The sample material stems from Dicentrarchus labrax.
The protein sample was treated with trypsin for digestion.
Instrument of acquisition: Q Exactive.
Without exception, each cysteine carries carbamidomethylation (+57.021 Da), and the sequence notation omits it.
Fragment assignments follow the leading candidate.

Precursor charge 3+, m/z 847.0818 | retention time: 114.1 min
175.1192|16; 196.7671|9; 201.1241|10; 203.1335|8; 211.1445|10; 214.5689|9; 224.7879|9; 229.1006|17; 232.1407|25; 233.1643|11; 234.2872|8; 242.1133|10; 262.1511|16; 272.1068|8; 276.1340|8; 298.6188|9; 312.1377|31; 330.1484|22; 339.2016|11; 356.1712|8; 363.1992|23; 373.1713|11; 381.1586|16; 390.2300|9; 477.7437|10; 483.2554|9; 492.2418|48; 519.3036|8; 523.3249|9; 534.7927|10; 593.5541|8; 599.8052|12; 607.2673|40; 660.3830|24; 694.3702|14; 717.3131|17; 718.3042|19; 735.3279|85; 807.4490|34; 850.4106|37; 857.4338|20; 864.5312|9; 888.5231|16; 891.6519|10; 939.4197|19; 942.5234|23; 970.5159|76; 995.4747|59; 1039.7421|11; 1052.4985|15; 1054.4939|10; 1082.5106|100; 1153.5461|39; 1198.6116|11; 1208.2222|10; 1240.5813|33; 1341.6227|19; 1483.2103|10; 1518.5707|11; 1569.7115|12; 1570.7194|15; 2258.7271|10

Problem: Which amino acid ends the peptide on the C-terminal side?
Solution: Arginine, R.

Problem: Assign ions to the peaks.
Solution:
175.1192	y1
211.1445	b2
229.1006	internal PM
262.1511	y2
312.1377	internal PMT-H2O
330.1484	internal PMT
339.2016	internal PLQ
356.1712	internal AHF
363.1992	y3
492.2418	y4
523.3249	b5
599.8052	b10++
607.2673	y5
660.3830	b6
694.3702	internal PLQAHF
717.3131	y6-H2O
718.3042	y6-NH3
735.3279	y6
807.4490	b7
942.5234	a8
970.5159	b8
995.4747	y8
1082.5106	y9
1153.5461	y10
1198.6116	b10
1240.5813	y11
1341.6227	y12
1569.7115	y14
1570.7194	y14 M+1

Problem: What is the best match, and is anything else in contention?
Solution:
1) LPLQAHFYPMTSASFLQDETSR (0.99)